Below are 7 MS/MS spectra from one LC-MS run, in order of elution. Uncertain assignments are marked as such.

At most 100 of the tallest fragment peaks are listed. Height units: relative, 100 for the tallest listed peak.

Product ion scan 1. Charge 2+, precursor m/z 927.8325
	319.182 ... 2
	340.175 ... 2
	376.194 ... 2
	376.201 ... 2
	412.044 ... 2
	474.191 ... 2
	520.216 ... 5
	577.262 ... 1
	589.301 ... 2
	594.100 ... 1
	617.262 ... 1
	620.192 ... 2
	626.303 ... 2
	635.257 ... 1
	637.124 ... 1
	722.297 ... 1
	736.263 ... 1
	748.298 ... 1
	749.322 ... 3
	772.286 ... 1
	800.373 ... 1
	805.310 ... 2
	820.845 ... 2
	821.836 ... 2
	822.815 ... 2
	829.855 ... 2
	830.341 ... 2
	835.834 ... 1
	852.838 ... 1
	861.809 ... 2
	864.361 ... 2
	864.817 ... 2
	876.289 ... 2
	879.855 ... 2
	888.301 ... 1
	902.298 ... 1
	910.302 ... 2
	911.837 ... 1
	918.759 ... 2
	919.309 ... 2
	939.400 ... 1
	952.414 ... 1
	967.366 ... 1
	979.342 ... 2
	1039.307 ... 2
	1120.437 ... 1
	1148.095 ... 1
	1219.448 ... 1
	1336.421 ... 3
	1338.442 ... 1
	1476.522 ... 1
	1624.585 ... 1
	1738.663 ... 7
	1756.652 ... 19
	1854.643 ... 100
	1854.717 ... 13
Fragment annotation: none
Sequence: unassigned

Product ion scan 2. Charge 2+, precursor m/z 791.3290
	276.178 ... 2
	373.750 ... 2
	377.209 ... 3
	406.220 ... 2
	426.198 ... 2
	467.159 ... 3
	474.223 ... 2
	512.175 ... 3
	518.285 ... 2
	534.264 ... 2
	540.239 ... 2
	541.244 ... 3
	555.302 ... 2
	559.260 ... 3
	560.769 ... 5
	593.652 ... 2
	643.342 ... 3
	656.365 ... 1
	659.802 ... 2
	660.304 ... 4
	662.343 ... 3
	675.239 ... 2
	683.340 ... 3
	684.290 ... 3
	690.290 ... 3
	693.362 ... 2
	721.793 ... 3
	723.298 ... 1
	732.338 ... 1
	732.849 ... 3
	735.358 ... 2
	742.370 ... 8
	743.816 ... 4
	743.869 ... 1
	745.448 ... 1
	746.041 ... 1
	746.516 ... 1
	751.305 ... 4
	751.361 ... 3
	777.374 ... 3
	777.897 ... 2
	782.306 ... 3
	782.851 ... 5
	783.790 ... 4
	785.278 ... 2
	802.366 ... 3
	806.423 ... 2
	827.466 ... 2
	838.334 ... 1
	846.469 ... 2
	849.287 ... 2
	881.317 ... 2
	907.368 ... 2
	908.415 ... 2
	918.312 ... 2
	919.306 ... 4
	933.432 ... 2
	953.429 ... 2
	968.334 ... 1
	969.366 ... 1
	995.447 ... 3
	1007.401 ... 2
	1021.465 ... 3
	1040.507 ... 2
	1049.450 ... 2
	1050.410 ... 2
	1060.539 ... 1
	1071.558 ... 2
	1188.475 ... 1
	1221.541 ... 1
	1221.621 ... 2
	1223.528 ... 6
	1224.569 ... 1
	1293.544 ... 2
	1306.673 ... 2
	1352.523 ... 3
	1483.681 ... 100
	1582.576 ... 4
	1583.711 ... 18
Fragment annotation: 512.175 -> b_4, 540.239 -> b_10-H3PO4++, 751.305 -> b_7-H3PO4, 838.334 -> b_8-H3PO4, 846.469 -> y_7, 849.287 -> b_7, 918.312 -> b_8-H2O, 995.447 -> y_8-H2O, 1352.523 -> y_11
Sequence: TKDS[Phospho]GS[Phospho]ISLQETR (0.55); T[Phospho]KDSGS[Phospho]ISLQETR (0.25); something else (0.20)
Protein match: STE20-like serine/threonine-protein kinase (SLK, Q9H2G2)

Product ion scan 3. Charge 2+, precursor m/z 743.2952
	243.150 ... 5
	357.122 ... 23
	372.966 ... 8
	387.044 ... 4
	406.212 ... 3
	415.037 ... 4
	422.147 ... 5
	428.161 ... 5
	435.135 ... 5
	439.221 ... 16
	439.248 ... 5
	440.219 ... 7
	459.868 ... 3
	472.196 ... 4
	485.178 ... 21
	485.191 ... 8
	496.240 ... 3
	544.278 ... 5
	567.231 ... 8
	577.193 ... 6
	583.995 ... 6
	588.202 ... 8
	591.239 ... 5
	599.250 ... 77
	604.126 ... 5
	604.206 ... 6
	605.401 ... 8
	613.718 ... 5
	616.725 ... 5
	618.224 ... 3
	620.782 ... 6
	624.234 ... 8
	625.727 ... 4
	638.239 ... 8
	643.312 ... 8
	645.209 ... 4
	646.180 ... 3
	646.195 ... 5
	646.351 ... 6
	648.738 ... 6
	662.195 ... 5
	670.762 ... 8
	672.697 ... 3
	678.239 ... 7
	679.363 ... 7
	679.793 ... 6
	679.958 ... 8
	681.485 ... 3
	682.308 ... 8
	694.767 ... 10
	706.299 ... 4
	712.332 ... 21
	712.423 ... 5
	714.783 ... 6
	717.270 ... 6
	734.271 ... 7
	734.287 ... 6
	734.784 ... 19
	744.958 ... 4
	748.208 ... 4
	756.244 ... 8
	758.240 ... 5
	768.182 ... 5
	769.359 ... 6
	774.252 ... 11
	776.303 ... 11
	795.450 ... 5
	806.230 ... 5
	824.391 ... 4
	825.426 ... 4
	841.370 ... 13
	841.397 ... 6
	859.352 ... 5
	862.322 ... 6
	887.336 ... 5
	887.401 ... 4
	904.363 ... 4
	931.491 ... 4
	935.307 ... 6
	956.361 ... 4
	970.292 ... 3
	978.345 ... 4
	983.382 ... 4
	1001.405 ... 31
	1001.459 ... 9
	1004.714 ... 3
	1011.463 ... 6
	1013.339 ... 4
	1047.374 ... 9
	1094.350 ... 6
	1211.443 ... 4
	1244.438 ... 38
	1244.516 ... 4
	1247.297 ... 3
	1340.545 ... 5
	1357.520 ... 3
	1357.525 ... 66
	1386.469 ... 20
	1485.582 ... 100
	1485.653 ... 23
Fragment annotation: 428.161 -> int ALY[Phospho], 439.221 -> y_3, 485.178 -> b_4, 599.250 -> y_4, 613.718 -> y_8-H2O++, 645.209 -> b_5, 646.195 -> int LY[Phospho]C[Carbamidomethyl]E, 712.332 -> y_5, 714.783 -> y_10++, 734.287 -> p-H2O++, 734.784 -> p-NH3++, 756.244 -> b_6-H2O, 774.252 -> b_6, 841.370 -> y_6, 887.336 -> b_7, 983.382 -> y_7-H2O, 1001.405 -> y_7, 1047.374 -> b_8, 1244.438 -> y_8, 1357.520 -> y_9, 1485.582 -> p
Sequence: GALY[Phospho]C[Carbamidomethyl]ELC[Carbamidomethyl]YEK (0.99)
Chemical formula: C61H93N14O23PS2; Share of listed intensity explained: 43%; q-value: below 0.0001; Protein match: PDZ and LIM domain protein 5 (PDLIM5, Q96HC4); Order not fixed by the main ion series: Y9-K11

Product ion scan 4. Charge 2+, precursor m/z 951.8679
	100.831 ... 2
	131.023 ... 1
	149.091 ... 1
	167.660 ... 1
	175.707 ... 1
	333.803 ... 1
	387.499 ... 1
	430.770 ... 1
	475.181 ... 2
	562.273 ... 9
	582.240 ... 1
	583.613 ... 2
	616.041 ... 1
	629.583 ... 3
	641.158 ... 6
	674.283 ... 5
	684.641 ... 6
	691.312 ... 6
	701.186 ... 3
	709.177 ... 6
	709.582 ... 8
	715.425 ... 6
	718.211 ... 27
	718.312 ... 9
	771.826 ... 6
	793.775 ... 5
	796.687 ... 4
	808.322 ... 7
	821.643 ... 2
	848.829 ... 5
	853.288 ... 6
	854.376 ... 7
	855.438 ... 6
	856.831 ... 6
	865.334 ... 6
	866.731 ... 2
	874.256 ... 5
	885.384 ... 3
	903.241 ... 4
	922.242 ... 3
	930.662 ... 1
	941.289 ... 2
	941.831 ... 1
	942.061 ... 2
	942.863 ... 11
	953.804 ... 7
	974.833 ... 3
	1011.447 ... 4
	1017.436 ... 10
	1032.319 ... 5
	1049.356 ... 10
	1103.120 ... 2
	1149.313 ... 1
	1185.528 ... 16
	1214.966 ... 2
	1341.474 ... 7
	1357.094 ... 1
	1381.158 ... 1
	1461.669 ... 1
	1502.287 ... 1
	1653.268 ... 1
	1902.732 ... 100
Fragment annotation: 475.181 -> b_5, 562.273 -> y_4, 674.283 -> y_5-NH3, 691.312 -> y_5, 701.186 -> b_6-NH3, 718.211 -> b_6, 854.376 -> y_6, 942.863 -> p-H2O++, 1017.436 -> y_7, 1032.319 -> b_9-NH3, 1049.356 -> b_9, 1185.528 -> y_9, 1341.474 -> b_11, 1902.732 -> p
Sequence: SSDANY[Phospho]PAYYESWNR (0.90)
Chemical formula: C81H108N21O31P; Share of listed intensity explained: 58%; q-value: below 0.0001; Protein match: Histone-lysine N-methyltransferase SETD1A (SETD1A, O15047); Order not fixed by the main ion series: S1-N5, P7-A8, S12-R15

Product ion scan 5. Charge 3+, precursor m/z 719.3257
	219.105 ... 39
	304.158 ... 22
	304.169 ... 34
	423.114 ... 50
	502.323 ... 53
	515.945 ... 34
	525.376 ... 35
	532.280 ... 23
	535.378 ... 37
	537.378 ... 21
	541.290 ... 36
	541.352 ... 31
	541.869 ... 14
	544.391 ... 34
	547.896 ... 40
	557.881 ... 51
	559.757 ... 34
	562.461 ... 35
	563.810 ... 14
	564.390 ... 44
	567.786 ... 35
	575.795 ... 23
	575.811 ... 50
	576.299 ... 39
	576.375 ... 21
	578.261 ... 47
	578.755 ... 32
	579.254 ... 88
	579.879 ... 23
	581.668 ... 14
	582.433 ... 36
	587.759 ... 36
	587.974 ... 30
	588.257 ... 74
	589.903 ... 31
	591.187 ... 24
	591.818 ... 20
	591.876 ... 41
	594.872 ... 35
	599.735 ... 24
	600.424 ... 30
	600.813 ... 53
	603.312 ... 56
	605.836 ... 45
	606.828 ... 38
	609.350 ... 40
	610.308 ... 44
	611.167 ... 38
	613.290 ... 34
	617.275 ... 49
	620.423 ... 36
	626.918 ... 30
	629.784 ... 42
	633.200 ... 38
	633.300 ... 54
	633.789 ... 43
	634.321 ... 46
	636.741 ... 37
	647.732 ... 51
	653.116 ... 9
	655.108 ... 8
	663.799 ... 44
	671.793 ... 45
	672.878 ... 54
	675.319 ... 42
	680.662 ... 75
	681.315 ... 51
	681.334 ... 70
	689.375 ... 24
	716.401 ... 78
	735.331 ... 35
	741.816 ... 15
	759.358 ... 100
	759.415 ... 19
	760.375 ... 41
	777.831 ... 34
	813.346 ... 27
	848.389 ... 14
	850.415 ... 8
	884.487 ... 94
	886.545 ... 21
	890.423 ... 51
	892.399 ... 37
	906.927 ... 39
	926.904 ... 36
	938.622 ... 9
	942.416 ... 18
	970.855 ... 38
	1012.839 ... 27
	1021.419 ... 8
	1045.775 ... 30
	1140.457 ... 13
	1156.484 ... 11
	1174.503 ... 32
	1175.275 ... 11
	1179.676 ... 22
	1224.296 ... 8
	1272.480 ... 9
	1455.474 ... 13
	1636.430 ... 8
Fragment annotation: 304.158 -> y_2, 532.280 -> y_4, 541.290 -> y_10-H2O++, 587.759 -> b_11-H3PO4++, 603.312 -> y_5, 633.789 -> y_11++, 636.741 -> b_11++, 671.793 -> b_13-H3PO4++, 716.401 -> y_6, 759.358 -> b_7, 884.487 -> y_8, 926.904 -> b_17++, 1174.503 -> b_11-H3PO4, 1272.480 -> b_11
Sequence: KTDDVEAMS[Phospho]SQPALALDER (0.65); KTDDVEAMSS[Phospho]QPALALDER (0.20); something else (0.15)
Protein match: Microtubule-associated protein 1B (MAP1B, P46821)

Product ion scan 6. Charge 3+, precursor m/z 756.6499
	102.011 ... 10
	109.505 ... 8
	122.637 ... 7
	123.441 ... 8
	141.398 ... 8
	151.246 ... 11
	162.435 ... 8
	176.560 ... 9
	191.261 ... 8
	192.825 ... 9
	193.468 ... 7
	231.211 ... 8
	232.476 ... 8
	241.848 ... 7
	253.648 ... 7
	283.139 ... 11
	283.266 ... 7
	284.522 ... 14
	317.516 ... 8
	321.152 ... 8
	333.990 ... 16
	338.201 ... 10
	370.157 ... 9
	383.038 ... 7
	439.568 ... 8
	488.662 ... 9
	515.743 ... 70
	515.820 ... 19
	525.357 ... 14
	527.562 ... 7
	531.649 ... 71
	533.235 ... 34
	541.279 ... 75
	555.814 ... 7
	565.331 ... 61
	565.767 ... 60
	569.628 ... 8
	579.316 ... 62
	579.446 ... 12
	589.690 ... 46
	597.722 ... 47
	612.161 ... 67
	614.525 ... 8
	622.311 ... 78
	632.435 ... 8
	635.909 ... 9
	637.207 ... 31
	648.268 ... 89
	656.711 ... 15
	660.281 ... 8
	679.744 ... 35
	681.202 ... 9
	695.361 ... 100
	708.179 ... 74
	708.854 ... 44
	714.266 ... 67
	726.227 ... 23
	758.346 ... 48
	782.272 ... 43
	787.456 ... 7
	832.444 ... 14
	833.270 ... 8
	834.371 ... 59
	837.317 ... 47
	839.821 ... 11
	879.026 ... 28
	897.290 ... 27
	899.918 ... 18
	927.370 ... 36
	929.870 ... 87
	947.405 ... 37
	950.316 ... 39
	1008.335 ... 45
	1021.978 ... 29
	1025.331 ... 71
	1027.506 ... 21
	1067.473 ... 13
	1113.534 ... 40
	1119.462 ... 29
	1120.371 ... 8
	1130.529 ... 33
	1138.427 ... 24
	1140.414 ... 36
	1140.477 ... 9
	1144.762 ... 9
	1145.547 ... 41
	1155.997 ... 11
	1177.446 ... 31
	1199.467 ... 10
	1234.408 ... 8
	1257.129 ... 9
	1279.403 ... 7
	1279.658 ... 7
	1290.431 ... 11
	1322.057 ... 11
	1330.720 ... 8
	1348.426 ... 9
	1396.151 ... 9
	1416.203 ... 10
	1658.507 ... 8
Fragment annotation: 283.139 -> int PGQ, 533.235 -> int PGQSY, 541.279 -> b_5, 637.207 -> y_4, 679.744 -> y_11++, 695.361 -> b_7, 714.266 -> y_12-H2O++, 929.870 -> y_16++, 1025.331 -> y_8, 1130.529 -> b_11, 1138.427 -> y_9, 1177.446 -> y_10-H2O
Sequence: QPAIMPGQSYGLEDGSC[Carbamidomethyl]SY[Phospho]K (0.90)
Chemical formula: C93H143N24O36PS2; Share of listed intensity explained: 23%; Protein match: Heterogeneous nuclear ribonucleoprotein L (HNRNPL, P14866); Order not fixed by the main ion series: Q1-I4, P6-G7, Q8-S9, Y10-G11, E13-S16, C17-K20

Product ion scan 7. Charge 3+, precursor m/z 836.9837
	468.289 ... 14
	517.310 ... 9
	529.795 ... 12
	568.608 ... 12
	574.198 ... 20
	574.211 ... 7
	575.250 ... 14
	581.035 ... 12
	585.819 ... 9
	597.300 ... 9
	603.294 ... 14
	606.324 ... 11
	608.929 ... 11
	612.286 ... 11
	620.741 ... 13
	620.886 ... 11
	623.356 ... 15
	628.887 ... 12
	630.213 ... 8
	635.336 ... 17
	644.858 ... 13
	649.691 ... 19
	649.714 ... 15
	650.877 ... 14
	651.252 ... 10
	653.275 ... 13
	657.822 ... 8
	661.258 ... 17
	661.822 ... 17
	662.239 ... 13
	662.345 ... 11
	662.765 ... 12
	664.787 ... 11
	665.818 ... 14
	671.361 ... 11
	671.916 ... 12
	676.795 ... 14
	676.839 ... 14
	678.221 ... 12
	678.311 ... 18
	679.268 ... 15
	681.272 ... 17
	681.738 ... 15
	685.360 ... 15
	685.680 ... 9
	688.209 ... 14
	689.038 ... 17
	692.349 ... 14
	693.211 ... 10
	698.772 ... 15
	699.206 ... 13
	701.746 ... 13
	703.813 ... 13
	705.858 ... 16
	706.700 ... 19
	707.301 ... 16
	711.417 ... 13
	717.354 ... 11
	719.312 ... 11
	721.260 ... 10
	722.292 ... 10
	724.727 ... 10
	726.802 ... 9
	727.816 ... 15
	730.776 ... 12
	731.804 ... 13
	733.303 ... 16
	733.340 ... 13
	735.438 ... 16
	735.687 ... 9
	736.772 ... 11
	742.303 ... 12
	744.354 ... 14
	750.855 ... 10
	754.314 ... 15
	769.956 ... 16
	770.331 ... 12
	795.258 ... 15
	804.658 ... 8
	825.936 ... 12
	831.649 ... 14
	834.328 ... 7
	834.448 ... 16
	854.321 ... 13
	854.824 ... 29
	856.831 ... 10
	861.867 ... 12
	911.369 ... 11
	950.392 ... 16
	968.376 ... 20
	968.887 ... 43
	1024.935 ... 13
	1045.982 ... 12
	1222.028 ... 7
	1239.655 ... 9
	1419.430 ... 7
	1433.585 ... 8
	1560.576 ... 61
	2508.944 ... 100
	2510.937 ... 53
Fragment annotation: 574.198 -> b_5, 651.252 -> y_10++, 731.804 -> y_13-H3PO4++, 854.321 -> y_14++, 861.867 -> y_15-H3PO4++, 968.376 -> y_16++, 968.887 -> y_16++ 13C, 1024.935 -> y_17++, 1560.576 -> y_13, 2508.944 -> p
Sequence: DDDDIDLFGSDDEEES[Phospho]EEAKR (0.90)
Chemical formula: C97H146N25O51P; Share of listed intensity explained: 20%; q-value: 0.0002; Protein match: Elongation factor 1-beta (EEF1B2, P24534); Order not fixed by the main ion series: D6-L7, G9-D11, D12-R21

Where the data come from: Sample from Homo sapiens. The sample: strain: HEK293T; material: cell lysate; extract: TiO2 phosphopeptide enrichment. Proteins were subjected to digestion with trypsin.